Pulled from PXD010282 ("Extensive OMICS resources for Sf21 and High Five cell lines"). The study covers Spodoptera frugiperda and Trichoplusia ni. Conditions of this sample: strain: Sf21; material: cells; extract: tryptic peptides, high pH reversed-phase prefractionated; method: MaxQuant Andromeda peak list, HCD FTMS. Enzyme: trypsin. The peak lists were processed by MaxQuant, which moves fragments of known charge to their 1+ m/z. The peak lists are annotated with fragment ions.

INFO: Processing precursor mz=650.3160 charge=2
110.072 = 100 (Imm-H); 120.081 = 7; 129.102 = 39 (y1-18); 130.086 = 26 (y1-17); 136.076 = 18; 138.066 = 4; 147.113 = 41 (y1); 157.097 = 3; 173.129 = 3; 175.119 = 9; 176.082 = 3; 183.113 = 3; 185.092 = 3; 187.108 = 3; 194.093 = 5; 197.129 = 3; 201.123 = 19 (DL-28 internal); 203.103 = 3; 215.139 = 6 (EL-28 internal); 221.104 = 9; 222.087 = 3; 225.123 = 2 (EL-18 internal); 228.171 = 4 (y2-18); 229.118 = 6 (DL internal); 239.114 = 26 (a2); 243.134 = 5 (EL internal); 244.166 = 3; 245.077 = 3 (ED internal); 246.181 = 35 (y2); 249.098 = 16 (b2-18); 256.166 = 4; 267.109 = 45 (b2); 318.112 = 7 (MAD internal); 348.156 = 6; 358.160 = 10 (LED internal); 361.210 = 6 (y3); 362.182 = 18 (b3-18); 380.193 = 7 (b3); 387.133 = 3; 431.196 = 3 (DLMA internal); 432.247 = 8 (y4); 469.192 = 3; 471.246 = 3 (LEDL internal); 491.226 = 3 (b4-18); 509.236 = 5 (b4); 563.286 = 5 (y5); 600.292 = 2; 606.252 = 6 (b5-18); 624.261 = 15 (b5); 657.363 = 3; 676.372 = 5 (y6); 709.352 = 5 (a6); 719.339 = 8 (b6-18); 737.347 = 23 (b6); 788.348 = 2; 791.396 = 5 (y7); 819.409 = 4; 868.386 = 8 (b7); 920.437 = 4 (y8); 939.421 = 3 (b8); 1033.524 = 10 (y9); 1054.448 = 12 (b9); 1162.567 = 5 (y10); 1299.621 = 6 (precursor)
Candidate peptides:
* HELEDLMADVK 99%
Chemical formula: C55H90N14O20S
Mass error: -0.2 ppm
Matched intensity: 84%
Observed mass: 1298.617 Da
Order not shown by the fragments: none